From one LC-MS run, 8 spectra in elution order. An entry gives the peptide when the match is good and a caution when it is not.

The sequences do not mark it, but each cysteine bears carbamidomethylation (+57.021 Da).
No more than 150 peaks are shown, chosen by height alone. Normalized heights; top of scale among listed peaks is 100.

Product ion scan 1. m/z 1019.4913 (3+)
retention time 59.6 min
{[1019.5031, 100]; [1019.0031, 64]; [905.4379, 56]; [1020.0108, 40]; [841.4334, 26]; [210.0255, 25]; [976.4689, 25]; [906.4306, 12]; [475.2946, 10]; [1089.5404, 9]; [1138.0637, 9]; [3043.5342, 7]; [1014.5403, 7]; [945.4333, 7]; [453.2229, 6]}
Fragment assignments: [(475.2946, "y(4)"), (905.4379, "y(8)"), (453.2229, "y(8)++"), (976.4689, "y(9)"), (1089.5404, "y(10)"), (1014.5403, "b(9)"), (841.4334, "y(8)-CH4SO")]
Putative peptide: TLTKDDQVISAASCTTNCLAPM(+15.99)ADTLNK with an M+1 precursor
Confidence in the match: 55%

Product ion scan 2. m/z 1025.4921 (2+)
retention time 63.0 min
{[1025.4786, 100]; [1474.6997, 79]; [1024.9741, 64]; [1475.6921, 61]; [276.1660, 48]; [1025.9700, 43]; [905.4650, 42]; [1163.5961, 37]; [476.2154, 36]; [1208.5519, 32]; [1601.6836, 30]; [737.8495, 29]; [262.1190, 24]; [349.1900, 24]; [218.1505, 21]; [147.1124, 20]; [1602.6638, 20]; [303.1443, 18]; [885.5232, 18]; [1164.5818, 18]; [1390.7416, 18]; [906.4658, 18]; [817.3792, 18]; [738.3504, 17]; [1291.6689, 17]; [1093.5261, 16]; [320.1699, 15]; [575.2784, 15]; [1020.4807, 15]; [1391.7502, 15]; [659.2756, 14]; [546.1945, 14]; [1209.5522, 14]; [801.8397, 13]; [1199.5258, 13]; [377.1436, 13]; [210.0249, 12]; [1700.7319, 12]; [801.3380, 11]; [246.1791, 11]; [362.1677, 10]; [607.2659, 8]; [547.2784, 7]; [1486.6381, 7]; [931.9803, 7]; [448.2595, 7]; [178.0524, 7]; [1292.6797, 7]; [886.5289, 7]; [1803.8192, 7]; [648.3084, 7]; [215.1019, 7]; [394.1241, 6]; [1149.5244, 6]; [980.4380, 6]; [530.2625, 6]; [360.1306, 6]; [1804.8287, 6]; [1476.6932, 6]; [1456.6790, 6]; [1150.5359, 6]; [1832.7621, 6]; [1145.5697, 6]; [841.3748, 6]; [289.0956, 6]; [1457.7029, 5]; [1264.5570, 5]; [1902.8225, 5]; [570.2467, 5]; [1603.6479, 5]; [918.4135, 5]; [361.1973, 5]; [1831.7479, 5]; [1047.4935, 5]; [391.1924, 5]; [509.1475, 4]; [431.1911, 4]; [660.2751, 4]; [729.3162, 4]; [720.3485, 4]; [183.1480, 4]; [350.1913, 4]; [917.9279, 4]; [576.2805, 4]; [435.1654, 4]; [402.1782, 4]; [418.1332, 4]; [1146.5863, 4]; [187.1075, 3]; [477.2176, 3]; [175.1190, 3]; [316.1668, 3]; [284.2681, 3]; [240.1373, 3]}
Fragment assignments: [(175.1190, "y(1)"), (276.1660, "y(2)"), (391.1924, "y(3)"), (607.2659, "y(5)"), (720.3485, "y(6)"), (905.4650, "y(8)"), (1020.4807, "y(9)"), (1149.5244, "y(10)"), (1264.5570, "y(11)"), (1474.6997, "y(13)"), (737.8495, "y(13)++"), (917.9279, "y(16)++"), (215.1019, "b(2)"), (362.1677, "b(3)"), (476.2154, "b(4)"), (575.2784, "b(5)"), (1456.6790, "y(13)-H2O"), (187.1075, "a(2)"), (377.1436, "int(DFN)"), (477.2176, "b(4) iso1"), (576.2805, "b(5) iso1"), (738.3504, "y(13)++ iso1"), (906.4658, "y(8) iso1"), (1150.5359, "y(10) iso1"), (1475.6921, "y(13) iso1"), (1476.6932, "y(13) iso2")]
Putative peptide: VDFNVPLDEN(+0.98)GKITDDTR with an M+1 precursor
Confidence in the match: 90%

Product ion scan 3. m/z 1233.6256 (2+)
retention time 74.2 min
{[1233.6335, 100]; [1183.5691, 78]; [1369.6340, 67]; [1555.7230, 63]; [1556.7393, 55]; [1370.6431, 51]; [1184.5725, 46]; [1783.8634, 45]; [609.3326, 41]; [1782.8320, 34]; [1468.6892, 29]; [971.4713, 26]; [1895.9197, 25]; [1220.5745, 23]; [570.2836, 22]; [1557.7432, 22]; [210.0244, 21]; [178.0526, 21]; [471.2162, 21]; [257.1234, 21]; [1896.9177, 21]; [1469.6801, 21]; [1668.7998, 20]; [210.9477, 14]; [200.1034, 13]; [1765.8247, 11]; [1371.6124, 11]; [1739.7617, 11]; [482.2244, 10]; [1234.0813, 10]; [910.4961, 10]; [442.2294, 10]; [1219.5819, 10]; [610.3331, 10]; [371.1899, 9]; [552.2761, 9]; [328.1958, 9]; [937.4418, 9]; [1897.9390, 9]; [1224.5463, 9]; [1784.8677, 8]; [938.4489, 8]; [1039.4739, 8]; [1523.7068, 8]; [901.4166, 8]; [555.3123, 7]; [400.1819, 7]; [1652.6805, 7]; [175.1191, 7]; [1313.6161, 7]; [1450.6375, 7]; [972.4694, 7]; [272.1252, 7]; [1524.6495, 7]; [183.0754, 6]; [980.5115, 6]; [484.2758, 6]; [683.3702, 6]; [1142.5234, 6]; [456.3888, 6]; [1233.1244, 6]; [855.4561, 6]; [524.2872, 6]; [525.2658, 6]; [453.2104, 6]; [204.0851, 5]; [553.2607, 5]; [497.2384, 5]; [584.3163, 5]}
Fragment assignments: [(609.3326, "y(5)"), (971.4713, "y(8)"), (1183.5691, "y(10)"), (1369.6340, "y(12)"), (1468.6892, "y(13)"), (1555.7230, "y(14)"), (1668.7998, "y(15)"), (1782.8320, "y(16)"), (1895.9197, "y(17)"), (200.1034, "b(2)"), (257.1234, "b(3)"), (471.2162, "b(5)"), (570.2836, "b(6)"), (683.3702, "b(7)"), (910.4961, "b(9)"), (1765.8247, "y(16)-NH3"), (183.0754, "b(2)-NH3"), (453.2104, "b(5)-H2O"), (552.2761, "b(6)-H2O"), (553.2607, "b(6)-NH3"), (980.5115, "b(10)-NH3"), (371.1899, "int(GVDV)"), (400.1819, "int(QGVD)"), (442.2294, "int(DVIN)"), (610.3331, "y(5) iso1"), (972.4694, "y(8) iso1"), (1184.5725, "y(10) iso1"), (1370.6431, "y(12) iso1"), (1469.6801, "y(13) iso1"), (1556.7393, "y(14) iso1"), (1557.7432, "y(14) iso2"), (1896.9177, "y(17) iso1")]
Putative peptide: AQGVDVINLSVGEPDFNTPDHIK with an M+1 precursor
Confidence in the match: 99%

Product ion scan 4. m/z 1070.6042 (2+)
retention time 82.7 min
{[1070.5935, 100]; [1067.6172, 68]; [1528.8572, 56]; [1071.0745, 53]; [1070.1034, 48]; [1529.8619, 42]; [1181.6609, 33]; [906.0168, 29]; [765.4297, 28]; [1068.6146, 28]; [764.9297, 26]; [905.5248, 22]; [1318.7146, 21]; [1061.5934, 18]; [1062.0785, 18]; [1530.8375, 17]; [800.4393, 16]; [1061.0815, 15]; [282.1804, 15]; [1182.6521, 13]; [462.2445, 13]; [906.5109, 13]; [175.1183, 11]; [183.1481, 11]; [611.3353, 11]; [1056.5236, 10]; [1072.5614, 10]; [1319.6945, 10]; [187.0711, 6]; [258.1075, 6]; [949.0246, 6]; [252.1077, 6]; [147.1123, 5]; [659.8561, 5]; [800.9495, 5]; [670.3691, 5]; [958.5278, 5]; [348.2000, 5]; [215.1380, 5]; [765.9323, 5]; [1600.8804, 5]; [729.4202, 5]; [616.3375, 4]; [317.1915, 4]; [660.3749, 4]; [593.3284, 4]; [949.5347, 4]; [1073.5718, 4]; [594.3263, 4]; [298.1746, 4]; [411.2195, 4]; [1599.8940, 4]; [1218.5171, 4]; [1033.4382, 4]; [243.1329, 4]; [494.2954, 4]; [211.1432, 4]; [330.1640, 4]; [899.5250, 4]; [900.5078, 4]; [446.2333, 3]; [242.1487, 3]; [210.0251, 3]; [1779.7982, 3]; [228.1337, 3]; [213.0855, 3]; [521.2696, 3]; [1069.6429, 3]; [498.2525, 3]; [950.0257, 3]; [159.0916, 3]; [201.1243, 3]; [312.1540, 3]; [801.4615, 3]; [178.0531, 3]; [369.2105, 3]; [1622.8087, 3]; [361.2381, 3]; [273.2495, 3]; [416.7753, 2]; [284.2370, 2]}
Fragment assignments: [(175.1183, "y(1)"), (317.1915, "y(3)"), (446.2333, "y(4)"), (616.3375, "y(6)"), (729.4202, "y(7)"), (899.5250, "y(9)"), (1067.6172, "y(11)"), (1181.6609, "y(12)"), (1318.7146, "y(13)"), (659.8561, "y(13)++"), (1528.8572, "y(15)"), (764.9297, "y(15)++"), (1599.8940, "y(16)"), (800.4393, "y(16)++"), (905.5248, "y(18)++"), (949.0246, "y(19)++"), (243.1329, "b(2)"), (330.1640, "b(3)"), (611.3353, "b(6)"), (958.5278, "b(9)"), (1072.5614, "b(10)"), (312.1540, "b(3)-H2O"), (593.3284, "b(6)-H2O"), (215.1380, "a(2)"), (1061.0815, "precursor-H2O++"), (183.1481, "int(PL-CO)"), (201.1243, "int(LS)"), (211.1432, "int(PL)"), (242.1487, "int(AGI)"), (252.1077, "int(HN)"), (282.1804, "int(PLA)"), (298.1746, "int(LSP)"), (348.2000, "int(PLH)"), (369.2105, "int(SPLA)"), (462.2445, "int(PLHN)"), (594.3263, "b(6)-H2O iso1"), (765.4297, "y(15)++ iso1"), (765.9323, "y(15)++ iso2"), (949.5347, "y(19)++ iso1"), (1068.6146, "y(11) iso1"), (1073.5718, "b(10) iso1"), (1529.8619, "y(15) iso1")]
Putative peptide: ELSPLAPLHNPAGILGIEAAR with an M+1 precursor
Confidence in the match: 99%

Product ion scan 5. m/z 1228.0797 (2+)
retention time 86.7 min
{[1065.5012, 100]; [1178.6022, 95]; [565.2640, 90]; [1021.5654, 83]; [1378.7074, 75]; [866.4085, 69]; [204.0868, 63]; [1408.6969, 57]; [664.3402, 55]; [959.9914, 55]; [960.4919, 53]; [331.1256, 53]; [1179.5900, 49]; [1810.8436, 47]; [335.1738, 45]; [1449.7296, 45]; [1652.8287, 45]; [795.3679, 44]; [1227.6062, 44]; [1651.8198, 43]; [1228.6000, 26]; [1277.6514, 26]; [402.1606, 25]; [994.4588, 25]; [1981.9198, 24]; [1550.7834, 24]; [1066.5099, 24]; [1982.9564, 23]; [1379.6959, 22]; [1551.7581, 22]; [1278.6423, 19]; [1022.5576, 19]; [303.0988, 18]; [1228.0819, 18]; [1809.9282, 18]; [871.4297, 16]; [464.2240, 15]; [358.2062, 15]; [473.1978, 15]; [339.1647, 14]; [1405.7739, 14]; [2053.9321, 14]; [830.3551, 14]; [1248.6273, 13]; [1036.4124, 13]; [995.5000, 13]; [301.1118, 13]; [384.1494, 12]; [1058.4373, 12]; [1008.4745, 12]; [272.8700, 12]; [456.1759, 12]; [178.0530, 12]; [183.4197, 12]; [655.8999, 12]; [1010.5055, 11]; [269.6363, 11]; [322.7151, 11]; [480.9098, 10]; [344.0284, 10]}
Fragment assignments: [(335.1738, "y(3)"), (464.2240, "y(4)"), (565.2640, "y(5)"), (664.3402, "y(6)"), (795.3679, "y(7)"), (866.4085, "y(8)"), (994.4588, "y(9)"), (1065.5012, "y(10)"), (1178.6022, "y(11)"), (1277.6514, "y(12)"), (1378.7074, "y(13)"), (1449.7296, "y(14)"), (1550.7834, "y(15)"), (1651.8198, "y(16)"), (1809.9282, "y(18)"), (1981.9198, "y(20)"), (331.1256, "b(3)"), (402.1606, "b(4)"), (473.1978, "b(5)"), (384.1494, "b(4)-H2O"), (456.1759, "b(5)-NH3"), (1058.4373, "b(12)-H2O"), (301.1118, "int(NDA)"), (1066.5099, "y(10) iso1"), (1652.8287, "y(16) iso1")]
Putative peptide: TNDAAGDGTTTATVLAQAMVTEGMK with an M+1 precursor
Confidence in the match: 99%

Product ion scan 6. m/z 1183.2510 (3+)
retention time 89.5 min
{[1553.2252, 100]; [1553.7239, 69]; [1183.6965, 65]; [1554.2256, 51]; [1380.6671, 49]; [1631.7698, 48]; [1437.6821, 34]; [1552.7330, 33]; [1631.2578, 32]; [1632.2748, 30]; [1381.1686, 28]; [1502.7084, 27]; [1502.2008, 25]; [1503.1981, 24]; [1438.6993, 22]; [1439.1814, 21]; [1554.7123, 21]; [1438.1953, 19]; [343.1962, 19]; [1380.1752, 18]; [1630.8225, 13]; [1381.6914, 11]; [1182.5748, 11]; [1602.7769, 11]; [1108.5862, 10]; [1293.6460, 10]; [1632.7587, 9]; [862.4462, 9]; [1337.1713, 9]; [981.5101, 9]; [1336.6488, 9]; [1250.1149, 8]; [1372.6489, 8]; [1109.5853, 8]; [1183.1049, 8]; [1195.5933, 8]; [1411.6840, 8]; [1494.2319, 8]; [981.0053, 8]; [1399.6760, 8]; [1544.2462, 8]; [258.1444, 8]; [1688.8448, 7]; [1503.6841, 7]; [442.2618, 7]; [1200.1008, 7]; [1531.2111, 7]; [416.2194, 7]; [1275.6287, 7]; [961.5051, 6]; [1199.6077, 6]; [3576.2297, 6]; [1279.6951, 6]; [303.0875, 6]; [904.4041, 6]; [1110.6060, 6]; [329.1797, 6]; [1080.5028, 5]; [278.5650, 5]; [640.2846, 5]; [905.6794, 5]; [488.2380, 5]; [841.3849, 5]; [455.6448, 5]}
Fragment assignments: [(862.4462, "y(7)"), (961.5051, "y(8)"), (1108.5862, "y(9)"), (981.0053, "y(17)++"), (1336.6488, "y(23)++"), (1380.1752, "y(24)++"), (1437.6821, "y(25)++"), (1502.2008, "y(26)++"), (1552.7330, "y(27)++"), (343.1962, "b(4)"), (442.2618, "b(5)"), (1399.6760, "b(26)++"), (1544.2462, "y(27)-NH3++"), (1182.5748, "precursor+++"), (258.1444, "int(GVT)"), (981.5101, "y(17)++ iso1"), (1109.5853, "y(9) iso1"), (1380.6671, "y(24)++ iso1"), (1381.1686, "y(24)++ iso2"), (1438.1953, "y(25)++ iso1"), (1438.6993, "y(25)++ iso2"), (1502.7084, "y(26)++ iso1"), (1503.1981, "y(26)++ iso2"), (1553.2252, "y(27)++ iso1"), (1553.7239, "y(27)++ iso2"), (1554.2256, "y(27)++ iso3")]
Putative peptide: TAIGVTEDSSSTCYLRPETAQGIFVNFANIQR with an M+2 precursor
Confidence in the match: 90%

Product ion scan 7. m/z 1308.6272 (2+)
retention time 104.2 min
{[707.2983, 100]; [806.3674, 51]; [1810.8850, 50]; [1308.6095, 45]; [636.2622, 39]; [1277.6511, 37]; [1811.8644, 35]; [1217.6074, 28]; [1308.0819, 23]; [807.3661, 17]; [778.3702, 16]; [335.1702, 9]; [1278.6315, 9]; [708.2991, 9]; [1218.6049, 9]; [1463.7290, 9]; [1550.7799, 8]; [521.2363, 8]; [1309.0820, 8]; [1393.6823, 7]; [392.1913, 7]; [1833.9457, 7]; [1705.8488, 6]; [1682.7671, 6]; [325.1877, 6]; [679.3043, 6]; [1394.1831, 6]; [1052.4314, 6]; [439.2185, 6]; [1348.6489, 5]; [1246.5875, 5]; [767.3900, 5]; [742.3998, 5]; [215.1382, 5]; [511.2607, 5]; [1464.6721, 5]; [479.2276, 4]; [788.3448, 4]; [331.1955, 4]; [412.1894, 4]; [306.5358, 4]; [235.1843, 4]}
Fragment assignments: no ion series assigned
Putative peptide: no confident match

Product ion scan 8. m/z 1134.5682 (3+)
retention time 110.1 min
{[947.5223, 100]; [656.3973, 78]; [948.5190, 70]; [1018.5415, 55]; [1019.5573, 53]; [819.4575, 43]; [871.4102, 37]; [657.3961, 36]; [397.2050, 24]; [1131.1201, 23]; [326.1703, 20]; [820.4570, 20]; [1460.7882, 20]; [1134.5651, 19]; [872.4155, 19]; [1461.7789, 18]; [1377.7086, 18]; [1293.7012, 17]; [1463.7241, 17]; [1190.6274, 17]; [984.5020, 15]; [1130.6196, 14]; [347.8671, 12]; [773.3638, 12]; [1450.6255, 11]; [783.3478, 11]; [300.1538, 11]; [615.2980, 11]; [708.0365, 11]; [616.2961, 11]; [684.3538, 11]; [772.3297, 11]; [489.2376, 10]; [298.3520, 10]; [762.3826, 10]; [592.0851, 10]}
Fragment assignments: [(656.3973, "y(6)"), (819.4575, "y(7)"), (947.5223, "y(9)"), (1018.5415, "y(10)"), (1190.6274, "y(12)"), (1463.7241, "y(15)"), (615.2980, "b(6)"), (871.4102, "b(9)"), (984.5020, "b(10)"), (783.3478, "b(8)-NH3"), (300.1538, "int(VEA)"), (326.1703, "int(PVE)"), (397.2050, "int(PVEA)"), (616.2961, "b(6) iso1"), (657.3961, "y(6) iso1"), (820.4570, "y(7) iso1"), (872.4155, "b(9) iso1"), (948.5190, "y(9) iso1")]
Putative peptide: AEISDVANAIYDGTSAIMLSGETAAGAYPVEALK with an M+3 precursor
Confidence in the match: 90%

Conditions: Sample details: organism: human gut metagenome; material: feces; clinical group: healthy; extract: protein fraction from sequential DNA/RNA/protein extraction, in-gel tryptic digest. Protein digestion was performed with trypsin. MS used: Q Exactive HF.